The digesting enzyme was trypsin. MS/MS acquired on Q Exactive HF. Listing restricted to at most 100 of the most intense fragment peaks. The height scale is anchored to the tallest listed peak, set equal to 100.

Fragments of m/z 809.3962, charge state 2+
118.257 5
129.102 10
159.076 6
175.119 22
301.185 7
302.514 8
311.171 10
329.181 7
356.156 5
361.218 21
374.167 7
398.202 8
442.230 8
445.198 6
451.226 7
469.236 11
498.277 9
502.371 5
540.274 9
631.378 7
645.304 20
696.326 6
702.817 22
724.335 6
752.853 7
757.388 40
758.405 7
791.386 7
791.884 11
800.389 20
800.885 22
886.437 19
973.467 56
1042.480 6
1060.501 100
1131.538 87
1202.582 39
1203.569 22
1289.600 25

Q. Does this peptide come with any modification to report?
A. No, none to report.

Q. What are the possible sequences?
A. LGGTSAASSEGTTHSVR - 0.99

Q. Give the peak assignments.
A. 159.076 (int GT); 175.119 (y1); 301.185 (a4); 311.171 (b4-H2O); 329.181 (b4); 361.218 (y3); 398.202 (b5-H2O); 469.236 (b6-H2O); 498.277 (y4); 540.274 (b7-H2O); 645.304 (y13++); 724.335 (y15++); 752.853 (y16++); 757.388 (y7); 800.389 (prec-H2O++); 800.885 (prec-NH3++); 886.437 (y8); 973.467 (y9); 1042.480 (y10-H2O); 1060.501 (y10); 1131.538 (y11); 1202.582 (y12); 1289.600 (y13)

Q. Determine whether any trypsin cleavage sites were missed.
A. None.

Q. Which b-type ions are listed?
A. b4.